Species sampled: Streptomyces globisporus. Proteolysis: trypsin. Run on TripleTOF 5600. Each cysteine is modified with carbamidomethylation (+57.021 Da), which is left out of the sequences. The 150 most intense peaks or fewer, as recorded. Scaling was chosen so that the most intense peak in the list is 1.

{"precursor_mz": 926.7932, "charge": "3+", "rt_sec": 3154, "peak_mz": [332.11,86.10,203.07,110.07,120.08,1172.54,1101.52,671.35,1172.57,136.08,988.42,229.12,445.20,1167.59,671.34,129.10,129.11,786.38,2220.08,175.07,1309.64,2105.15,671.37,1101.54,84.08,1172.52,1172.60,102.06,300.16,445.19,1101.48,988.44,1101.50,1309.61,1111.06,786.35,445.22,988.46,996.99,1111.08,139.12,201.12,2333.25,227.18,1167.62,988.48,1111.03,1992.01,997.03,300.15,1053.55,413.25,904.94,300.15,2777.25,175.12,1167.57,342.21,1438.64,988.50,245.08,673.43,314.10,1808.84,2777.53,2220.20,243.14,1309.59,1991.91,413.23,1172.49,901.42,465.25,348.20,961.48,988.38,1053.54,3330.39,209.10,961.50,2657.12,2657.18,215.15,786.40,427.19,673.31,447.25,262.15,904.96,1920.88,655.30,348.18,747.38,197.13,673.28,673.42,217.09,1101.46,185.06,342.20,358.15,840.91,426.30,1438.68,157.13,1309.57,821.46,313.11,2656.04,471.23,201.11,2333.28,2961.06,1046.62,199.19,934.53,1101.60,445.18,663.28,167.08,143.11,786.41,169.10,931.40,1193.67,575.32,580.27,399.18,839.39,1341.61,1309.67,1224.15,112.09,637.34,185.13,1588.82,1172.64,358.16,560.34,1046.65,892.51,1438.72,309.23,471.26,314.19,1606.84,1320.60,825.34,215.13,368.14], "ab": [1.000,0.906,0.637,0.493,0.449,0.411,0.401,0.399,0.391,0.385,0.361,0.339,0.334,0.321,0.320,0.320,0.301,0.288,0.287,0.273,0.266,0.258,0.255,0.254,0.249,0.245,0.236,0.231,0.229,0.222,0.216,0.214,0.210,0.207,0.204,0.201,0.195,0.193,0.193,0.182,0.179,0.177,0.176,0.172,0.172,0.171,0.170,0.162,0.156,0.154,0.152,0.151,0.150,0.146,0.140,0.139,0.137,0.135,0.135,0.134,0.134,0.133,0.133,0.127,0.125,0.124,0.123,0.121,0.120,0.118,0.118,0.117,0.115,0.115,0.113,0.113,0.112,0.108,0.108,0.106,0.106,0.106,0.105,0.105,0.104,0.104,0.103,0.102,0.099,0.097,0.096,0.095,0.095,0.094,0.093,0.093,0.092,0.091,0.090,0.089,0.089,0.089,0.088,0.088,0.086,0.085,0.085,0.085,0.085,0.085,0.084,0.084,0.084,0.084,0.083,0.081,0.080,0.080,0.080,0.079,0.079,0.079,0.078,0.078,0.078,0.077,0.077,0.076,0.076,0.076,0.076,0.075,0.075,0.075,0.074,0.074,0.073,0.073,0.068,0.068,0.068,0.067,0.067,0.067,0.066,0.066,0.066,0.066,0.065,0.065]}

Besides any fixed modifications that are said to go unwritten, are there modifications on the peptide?
None to report.

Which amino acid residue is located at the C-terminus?
Arginine [R].

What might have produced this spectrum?
SDELLDIALKLEEHALSDDYFVSR - 0.99

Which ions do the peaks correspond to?
* 86.10 = immonium L/I
* 102.06 = immonium E
* 110.07 = immonium H
* 112.09 = immonium R-NH3
* 120.08 = immonium F
* 136.08 = immonium Y
* 175.07 = a2
* 175.12 = y1
* 185.06 = b2-H2O
* 201.12 = internal LS
* 203.07 = b2
* 209.10 = internal HA
* 227.18 = internal LL
* 229.12 = internal LD
* 262.15 = y2
* 300.15 = internal DIA
* 314.10 = b3-H2O
* 332.11 = b3
* 445.19 = b4
* 655.30 = y11++
* 671.35 = y5
* 673.31 = b6
* 786.38 = b7
* 840.91 = y14++
* 901.42 = y7
* 904.94 = y15++
* 961.48 = y16++
* 988.44 = y8
* 988.50 = b18-NH3++
* 996.99 = b18++
* 1053.55 = y18++
* 1101.52 = y9
* 1111.06 = y19++
* 1167.59 = y20++
* 1172.57 = y10
* 1193.67 = b11-H2O
* 1224.15 = y21++
* 1309.61 = y11
* 1438.64 = y12
* 1588.82 = b14-H2O
* 1606.84 = b14

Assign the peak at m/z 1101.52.
You are looking at y9 at m/z 1101.52, which corresponds to the last 9 residues (LSDDYFVSR), charge 1+.

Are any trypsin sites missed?
Number missed: 1, directly after K10.

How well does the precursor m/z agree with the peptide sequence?
The calculated value is m/z 926.7993, and the resulting error is -6.5 ppm.

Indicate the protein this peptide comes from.
Citrate synthase (D3105_21955, A0A2U8NS91), residues 337 to 360 (shared; other genes: 1).